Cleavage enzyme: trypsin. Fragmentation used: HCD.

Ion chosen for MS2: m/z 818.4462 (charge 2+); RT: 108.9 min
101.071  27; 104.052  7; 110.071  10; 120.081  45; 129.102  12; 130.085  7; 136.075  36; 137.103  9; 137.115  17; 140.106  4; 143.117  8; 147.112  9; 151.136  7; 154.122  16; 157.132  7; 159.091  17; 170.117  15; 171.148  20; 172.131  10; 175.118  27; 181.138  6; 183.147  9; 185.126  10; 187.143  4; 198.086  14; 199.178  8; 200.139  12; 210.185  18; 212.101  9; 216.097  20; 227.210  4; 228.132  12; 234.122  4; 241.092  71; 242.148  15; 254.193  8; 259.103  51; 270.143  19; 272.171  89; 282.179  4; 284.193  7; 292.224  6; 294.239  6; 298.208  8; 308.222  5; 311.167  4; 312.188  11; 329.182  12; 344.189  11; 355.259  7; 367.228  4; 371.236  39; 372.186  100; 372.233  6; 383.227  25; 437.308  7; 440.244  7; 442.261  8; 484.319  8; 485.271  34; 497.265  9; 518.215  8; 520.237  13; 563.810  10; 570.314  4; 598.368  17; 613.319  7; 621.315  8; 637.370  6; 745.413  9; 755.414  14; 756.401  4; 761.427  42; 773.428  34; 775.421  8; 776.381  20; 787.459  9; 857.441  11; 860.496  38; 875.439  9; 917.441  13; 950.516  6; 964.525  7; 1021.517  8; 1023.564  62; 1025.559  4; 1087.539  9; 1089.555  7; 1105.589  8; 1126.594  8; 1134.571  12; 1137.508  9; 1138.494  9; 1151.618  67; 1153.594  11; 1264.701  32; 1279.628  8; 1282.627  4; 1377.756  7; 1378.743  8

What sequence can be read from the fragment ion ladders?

Precursor m/z 818.4462, charge 2+, neutral mass 1634.878 Da.

Take water plus a proton (19.018) as the start and read the y series from the C-terminus:
y1 175.118: +156.100 = R
y2 272.171: +97.053 = P
y3 371.236: +99.065 = V
y4 484.319: +113.083 = L/I
y5 598.368: +114.049 = N
y6 761.427: +163.059 = Y
y7 860.496: +99.069 = V
y8 1023.564: +163.068 = Y
y9 1151.618: +128.054 = Q
y10 1264.701: +113.083 = L/I
Remainder from the last y ion to MH+: 371.18 = an unread stretch

b fragments, read from the N-terminus, starting with one proton (1.007):
b2 259.103: +258.096 = perhaps E + E
b3 372.186: +113.083 = L/I
b4 485.271: +113.085 = L/I

From these steps alone: <258.096>LLQYVYNLVPR. L stands for leucine or isoleucine, which have the same mass.

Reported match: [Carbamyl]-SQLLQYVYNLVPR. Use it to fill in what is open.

258.096 Da is [Carbamyl]-SQ, whose residues add up to 258.096.
Calculated mass 1634.878 Da; observed 1634.878 Da.

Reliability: very strong, 99%
Peak assignments: y1 (175.118) | y2 (272.171) | y3 (371.236) | y4 (484.319) | y5 (598.368) | y6 (761.427) | y7 (860.496) | y8 (1023.564) | y9 (1151.618) | y10 (1264.701) | b2 (259.103) | b3 (372.186) | b4 (485.271) | b2-H2O (241.092) | b7-H2O (857.441) | a3 (344.189) | NL-CO internal (200.139) | NL internal (228.132) | QL internal (242.148) | immonium Q (101.071) | immonium Y (136.075)